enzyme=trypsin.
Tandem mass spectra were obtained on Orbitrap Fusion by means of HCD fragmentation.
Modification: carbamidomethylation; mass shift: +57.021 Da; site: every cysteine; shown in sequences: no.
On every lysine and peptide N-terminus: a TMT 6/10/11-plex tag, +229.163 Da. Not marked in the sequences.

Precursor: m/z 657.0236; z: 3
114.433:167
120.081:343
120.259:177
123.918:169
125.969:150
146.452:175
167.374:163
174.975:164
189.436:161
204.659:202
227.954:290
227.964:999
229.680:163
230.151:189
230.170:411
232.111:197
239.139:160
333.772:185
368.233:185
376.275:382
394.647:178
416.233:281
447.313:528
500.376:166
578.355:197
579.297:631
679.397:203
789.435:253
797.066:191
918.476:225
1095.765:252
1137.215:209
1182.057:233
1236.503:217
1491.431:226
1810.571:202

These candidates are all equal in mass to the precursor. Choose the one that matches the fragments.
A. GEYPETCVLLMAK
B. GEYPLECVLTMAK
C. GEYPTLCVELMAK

Best fit: B
Matched b and y ions per candidate: 5 for A, 8 for B and 5 for C.

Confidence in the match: almost certain
Annotated peaks: 579.297 -> b3, 447.313 -> y2, 230.170 -> intact tag, 376.275 -> y1, 416.233 -> b2, 789.435 -> b5, 918.476 -> b6, 679.397 -> y4, 578.355 -> y3